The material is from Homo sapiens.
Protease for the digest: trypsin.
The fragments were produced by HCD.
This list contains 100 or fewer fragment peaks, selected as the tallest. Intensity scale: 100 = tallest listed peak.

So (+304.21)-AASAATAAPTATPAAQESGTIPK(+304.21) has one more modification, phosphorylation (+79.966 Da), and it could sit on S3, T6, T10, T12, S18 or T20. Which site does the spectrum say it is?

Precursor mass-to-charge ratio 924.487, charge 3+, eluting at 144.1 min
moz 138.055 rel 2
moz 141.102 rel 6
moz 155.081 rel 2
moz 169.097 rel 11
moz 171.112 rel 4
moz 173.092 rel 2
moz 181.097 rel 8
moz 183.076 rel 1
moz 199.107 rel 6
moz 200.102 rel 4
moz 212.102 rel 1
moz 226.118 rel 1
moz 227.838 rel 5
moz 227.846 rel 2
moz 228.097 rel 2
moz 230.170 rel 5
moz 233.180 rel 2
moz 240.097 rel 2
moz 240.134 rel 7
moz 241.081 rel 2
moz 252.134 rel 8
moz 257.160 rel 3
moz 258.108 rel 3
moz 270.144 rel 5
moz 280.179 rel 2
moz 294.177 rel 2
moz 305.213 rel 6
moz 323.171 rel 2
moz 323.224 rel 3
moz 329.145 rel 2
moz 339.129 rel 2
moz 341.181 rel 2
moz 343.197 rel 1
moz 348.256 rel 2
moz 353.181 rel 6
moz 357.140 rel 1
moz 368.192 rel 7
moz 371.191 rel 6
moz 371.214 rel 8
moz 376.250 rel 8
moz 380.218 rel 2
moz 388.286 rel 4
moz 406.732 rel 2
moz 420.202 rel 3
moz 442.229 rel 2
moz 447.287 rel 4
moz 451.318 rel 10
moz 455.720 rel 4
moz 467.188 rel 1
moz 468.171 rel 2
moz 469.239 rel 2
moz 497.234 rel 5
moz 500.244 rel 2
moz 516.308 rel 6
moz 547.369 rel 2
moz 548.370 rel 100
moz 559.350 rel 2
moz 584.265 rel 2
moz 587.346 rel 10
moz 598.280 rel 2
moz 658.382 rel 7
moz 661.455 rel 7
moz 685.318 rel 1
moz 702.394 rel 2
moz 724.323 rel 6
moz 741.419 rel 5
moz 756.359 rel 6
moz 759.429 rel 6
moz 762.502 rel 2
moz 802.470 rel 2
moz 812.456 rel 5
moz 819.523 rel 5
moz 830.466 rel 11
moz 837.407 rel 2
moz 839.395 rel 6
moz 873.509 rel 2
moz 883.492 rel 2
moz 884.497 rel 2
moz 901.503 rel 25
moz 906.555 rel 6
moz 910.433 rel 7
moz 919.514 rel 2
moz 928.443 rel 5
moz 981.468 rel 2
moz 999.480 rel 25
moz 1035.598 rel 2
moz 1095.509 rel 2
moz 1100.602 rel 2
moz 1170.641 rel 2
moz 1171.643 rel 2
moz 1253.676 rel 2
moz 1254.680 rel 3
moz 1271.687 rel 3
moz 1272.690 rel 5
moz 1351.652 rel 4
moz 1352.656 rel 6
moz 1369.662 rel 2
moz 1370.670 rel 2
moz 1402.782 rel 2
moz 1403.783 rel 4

Modified at S3: (+304.21)-AAS(+79.97)AATAAPTATPAAQESGTIPK(+304.21). Supporting ion data: b4 at 685.318 and b5 at 756.359. Fit: S3, not T6. The observation of b5 at 756.359, b7 at 928.443 and b8 at 999.480 is consistent with S3 and inconsistent with T10. Looking at b5 at 756.359, b7 at 928.443 and b8 at 999.480, the match is with S3, not with T12.

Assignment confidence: 99%
Interpreted peaks: y1 +K(+304.21) 451.318, y2 +P 548.370, y3 +I 661.455, y4 +T 762.502, y5 +G 819.523, y6 +S 906.555, y7 +E 1035.598, y11 1402.782, b1 +(+304.21)-A 376.250, b2 +A 447.287, b4 +S(+79.97)A 685.318, b5 +A 756.359, b7 +TA 928.443, b8 +A 999.480, b12 1369.662, b3-98 516.308, b4-98 587.346, b5-98 658.382, b6-98 759.429, b6-18 839.395, b7-98 830.466, b7-18 910.433, b8-98 901.503, b8-18 981.468, b11-98 1170.641, b12-98 1271.687, b12-18 1351.652, a1 348.256, int AP-28 141.102, int AT-18 155.081, int AP 169.097, int PT-28 171.112, int AT 173.092, int PT-18 181.097, int PT 199.107, int AQ 200.102, int QE-18 240.097, int AAP 240.134, int APT-18 252.134, int QE 258.108, int APT 270.144, int AQE 329.145, int TAAP 341.181, int PAAQ 368.192, int PTAT 371.191, int PAAQE 497.234, int PAAQES 584.265, intact tag 305.213, b11-98 iso1 1171.643, b12-98 iso1 1272.690, b12-18 iso1 1352.656, b12 iso1 1370.670